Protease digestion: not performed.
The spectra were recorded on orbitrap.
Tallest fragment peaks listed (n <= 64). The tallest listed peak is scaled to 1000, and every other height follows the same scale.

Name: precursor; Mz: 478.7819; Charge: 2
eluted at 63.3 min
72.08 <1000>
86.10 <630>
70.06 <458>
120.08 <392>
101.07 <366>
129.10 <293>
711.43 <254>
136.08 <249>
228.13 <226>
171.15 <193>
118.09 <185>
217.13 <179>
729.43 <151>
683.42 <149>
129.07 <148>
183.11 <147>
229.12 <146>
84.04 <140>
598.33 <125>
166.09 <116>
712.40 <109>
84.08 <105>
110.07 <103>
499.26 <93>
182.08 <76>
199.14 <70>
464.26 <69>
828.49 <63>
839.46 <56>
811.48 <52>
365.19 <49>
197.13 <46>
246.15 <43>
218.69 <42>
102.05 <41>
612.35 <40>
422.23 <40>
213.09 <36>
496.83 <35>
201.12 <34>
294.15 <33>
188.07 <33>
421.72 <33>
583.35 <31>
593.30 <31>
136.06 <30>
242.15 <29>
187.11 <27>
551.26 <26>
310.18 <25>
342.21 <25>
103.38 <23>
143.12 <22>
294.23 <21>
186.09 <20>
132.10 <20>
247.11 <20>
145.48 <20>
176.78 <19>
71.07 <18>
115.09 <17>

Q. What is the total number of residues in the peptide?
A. It contains 9 residues.

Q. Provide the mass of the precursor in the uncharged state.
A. 955.549 Da; that is (m/z − 1.00728) times 2.

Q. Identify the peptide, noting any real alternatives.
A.
* GAVDRVLQV, 0.99

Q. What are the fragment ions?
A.
118.09 → y1
246.15 → y2
729.43 → y6
828.49 → y7
129.07 → b2
228.13 → b3
499.26 → b5
598.33 → b6
229.12 → y2-17
712.40 → y6-17
811.48 → y7-17
101.07 → a2
242.15 → internal LQ
72.08 → imm. V
84.04 → imm. Q-17
86.10 → imm. L/I

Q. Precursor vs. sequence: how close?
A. The expected m/z is 478.7798, making the error +4.4 ppm.

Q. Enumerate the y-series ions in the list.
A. y1, y2, y6 and y7.